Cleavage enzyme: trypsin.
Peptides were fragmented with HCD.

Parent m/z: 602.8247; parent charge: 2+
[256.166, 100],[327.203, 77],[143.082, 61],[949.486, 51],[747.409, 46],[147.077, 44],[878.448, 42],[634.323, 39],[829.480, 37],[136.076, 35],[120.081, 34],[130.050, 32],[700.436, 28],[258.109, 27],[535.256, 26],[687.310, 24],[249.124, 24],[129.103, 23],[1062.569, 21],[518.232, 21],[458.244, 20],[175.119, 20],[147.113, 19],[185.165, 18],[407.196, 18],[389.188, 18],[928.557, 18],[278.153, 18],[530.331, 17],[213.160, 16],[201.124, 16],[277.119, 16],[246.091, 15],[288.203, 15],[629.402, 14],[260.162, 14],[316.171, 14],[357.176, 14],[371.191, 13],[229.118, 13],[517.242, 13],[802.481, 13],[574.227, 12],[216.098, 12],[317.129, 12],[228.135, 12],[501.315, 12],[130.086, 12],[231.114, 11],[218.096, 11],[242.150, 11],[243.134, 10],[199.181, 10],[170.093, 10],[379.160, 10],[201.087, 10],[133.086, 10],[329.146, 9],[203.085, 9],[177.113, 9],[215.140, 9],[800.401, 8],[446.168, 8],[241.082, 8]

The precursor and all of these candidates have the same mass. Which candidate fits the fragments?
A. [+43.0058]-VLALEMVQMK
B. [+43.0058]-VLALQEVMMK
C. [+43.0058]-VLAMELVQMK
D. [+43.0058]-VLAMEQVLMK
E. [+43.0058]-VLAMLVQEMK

Option E. Matching b and y ions: 8 for A, 8 for B, 10 for C, 10 for D and 13 for E.

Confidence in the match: high
Assigned peaks: 129.103 y1-H2O+, 130.086 y1-NH3+, 143.082 b1+, 147.113 y1+, 185.165 internal-LV-CO, 203.085 internal-AM, 213.160 internal-LV, 228.135 internal-VQ, 256.166 b2+, 258.109 internal-QE, 278.153 y2+, 316.171 internal-LAM, 327.203 b3+, 357.176 internal-VQE, 389.188 y3-H2O+, 407.196 y3+, 458.244 b4+, 517.242 y4-H2O+, 518.232 y4-NH3+, 535.256 y4+, 634.323 y5+, 747.409 y6+, 878.448 y7+, 949.486 y8+, 1062.569 y9+